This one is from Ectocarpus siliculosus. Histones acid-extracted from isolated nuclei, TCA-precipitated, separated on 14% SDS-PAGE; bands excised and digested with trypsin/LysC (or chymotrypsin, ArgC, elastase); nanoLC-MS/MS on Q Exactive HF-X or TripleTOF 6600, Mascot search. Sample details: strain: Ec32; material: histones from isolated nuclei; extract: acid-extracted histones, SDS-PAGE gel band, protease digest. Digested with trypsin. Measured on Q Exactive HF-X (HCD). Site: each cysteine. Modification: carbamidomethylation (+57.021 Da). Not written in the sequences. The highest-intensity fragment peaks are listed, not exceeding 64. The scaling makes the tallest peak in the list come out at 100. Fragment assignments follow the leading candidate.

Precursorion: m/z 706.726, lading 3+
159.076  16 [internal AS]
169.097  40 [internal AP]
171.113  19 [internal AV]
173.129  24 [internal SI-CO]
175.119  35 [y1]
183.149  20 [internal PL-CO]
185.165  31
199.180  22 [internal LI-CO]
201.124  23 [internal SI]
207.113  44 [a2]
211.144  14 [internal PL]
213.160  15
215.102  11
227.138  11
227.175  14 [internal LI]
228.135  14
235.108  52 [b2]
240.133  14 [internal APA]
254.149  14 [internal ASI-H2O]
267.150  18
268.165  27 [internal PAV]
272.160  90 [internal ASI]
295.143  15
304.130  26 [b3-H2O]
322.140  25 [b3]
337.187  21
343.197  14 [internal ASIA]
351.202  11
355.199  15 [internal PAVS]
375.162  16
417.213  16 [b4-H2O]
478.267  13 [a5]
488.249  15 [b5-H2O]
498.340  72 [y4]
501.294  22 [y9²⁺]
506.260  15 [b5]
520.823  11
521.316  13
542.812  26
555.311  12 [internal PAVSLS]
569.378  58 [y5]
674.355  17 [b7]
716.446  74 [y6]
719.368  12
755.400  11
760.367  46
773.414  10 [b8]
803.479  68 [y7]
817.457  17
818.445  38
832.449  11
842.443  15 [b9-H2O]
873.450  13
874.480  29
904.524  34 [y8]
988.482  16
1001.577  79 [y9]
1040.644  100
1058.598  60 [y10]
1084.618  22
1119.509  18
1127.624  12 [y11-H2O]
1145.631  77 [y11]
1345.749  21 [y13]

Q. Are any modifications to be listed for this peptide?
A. None to report.

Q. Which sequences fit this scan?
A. YASIAPAVSLSGPTSFAPLIR
Confidence: 99%
Other candidates: none

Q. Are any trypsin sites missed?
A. There are none.

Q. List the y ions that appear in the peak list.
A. y1, y4, y5, y6, y7, y8, y9, y10, y11 and y13.

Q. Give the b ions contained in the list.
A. b2, b3, b5, b7 and b8.